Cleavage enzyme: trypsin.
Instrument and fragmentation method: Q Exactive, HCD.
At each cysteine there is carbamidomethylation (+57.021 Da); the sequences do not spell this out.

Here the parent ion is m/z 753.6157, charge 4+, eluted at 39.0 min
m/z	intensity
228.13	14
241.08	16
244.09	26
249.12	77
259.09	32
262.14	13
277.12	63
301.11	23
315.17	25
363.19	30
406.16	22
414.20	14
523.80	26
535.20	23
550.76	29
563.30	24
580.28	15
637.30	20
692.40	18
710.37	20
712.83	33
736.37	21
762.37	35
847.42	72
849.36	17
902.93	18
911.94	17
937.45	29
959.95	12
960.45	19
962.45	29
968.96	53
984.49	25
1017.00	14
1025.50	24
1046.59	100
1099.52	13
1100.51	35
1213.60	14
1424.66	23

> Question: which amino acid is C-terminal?
Lysine, written K.

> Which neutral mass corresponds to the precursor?
With 1.00728 as the proton mass, (m/z − 1.00728) × 4 = 3010.434 Da.

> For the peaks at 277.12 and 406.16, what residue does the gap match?
Between the peaks lies a gap of 129.04, matching glutamate (E), for which the residue mass is 129.04.

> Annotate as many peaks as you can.
- y2, 262.14
- y3, 363.19
- y5, 563.30
- y6, 710.37
- y8, 984.49
- y9, 1099.52
- y12, 1424.66
- y12^2+, 712.83
- y13^2+, 762.37
- y16^2+, 911.94
- y17^2+, 968.96
- y18^2+, 1025.50
- b2, 277.12
- b3, 406.16
- b4, 535.20
- b7, 849.36
- b8, 962.45
- y16-18^2+, 902.93
- y17-18^2+, 959.95
- y17-17^2+, 960.45
- y18-17^2+, 1017.00
- a2, 249.12
- int(NL), 228.13
- int(EE-18), 241.08
- int(NE), 244.09
- int(EE), 259.09
- int(NEG), 301.11
- int(LSN), 315.17
- int(LNEG), 414.20

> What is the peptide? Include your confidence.
FEEELSNLLNEGLVSTHDHHFSLTDK
Probability correct: 99%

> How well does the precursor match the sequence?
The calculated m/z is 753.6150, so the error is +0.9 ppm.

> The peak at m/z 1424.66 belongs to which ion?
Peak at m/z 1424.66, assigned y12: the last 12 residues (STHDHHFSLTDK), charge 1+.

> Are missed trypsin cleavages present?
None were missed.

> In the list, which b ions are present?
b2, b3, b4, b7 and b8.